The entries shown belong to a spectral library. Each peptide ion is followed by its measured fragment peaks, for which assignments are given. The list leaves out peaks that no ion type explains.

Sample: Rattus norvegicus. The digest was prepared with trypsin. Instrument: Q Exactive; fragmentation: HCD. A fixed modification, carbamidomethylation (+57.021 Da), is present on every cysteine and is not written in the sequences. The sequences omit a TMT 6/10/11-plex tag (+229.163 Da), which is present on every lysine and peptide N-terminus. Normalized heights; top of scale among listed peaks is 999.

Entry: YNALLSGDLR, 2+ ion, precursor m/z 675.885
158.092 / 27 <y1-NH3>, 175.119 / 226 <y1>, 230.170 / 333 <tag ion>, 260.087 / 50 <internal SGD>, 271.176 / 91 <y2-NH3>, 288.202 / 999 <y2>,
299.171 / 15 <internal NAL>, 365.237 / 58 <a1>, 393.232 / 86 <b1>, 479.282 / 15 <a2>, 507.274 / 132 <b2>, 547.281 / 19 <y5>,
550.318 / 90 <a3>, 578.312 / 248 <b3>, 660.365 / 18 <y6>, 663.400 / 50 <a4>, 666.873 / 15 <precursor-H2O²⁺>, 667.370 / 17 <precursor-NH3²⁺>,
691.396 / 294 <b4>, 773.447 / 25 <y7>, 804.480 / 151 <b5>, 844.483 / 70 <y8>, 891.511 / 72 <b6>, 948.531 / 21 <b7>,
958.531 / 86 <y9>, 1063.560 / 356 <b8>
Probability correct: 99%

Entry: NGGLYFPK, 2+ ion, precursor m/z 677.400
120.081 / 50 <immonium F>, 136.076 / 71 <immonium Y>, 228.134 / 14 <internal GGL>, 230.170 / 698 <tag ion>, 316.219 / 70 <a1>, 344.213 / 159 <b1>,
373.239 / 24 <a2>, 376.276 / 204 <y1>, 401.235 / 64 <b2>, 430.262 / 31 <a3>, 441.231 / 14 <b3-NH3>, 458.256 / 187 <b3>,
473.328 / 999 <y2>, 543.345 / 202 <a4>, 554.312 / 13 <b4-NH3>, 571.340 / 388 <b4>, 620.396 / 193 <y3>, 668.396 / 22 <precursor-H2O²⁺>,
668.887 / 123 <precursor-NH3²⁺>, 706.407 / 107 <a5>, 717.377 / 25 <b5-NH3>, 734.403 / 505 <b5>, 783.459 / 88 <y4>, 853.476 / 172 <a6>,
864.445 / 14 <b6-NH3>, 881.470 / 323 <b6>, 896.542 / 26 <y5>, 953.560 / 30 <y6>, 1010.586 / 51 <y7>
Probability correct: 99%